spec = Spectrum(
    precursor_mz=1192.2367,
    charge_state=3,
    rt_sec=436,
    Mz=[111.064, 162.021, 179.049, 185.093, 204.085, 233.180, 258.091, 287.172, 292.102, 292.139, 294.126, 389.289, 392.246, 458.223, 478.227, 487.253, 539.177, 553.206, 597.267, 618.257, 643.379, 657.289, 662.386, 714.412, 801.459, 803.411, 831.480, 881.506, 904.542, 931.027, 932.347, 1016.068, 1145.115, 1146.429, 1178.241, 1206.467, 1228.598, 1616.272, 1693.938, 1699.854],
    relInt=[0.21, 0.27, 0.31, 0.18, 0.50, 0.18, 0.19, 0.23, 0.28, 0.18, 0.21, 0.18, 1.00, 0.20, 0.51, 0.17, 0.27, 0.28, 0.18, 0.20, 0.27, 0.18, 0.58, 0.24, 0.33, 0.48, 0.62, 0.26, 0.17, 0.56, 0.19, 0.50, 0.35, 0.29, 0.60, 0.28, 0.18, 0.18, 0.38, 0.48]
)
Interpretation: [TMTpro]-SPATPQAK[TMTpro]PDGVTATAADEEEDEYSGGLC[Carbamidomethyl] [60%] / none of these [40%]
Measured neutral mass: 3573.688 Da
What each peak is: y1 +C[Carbamidomethyl] at 179.05; b1 +[TMTpro]-S at 392.25; b10^2 at 801.46; b15^2 at 1016.07; b4-H2O at 643.38

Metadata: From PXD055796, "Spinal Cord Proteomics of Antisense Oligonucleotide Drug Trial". The sample under study is from Homo sapiens. Protein digestion was performed with trypsin. Fragmentation: HCD; instrument: Orbitrap Astral.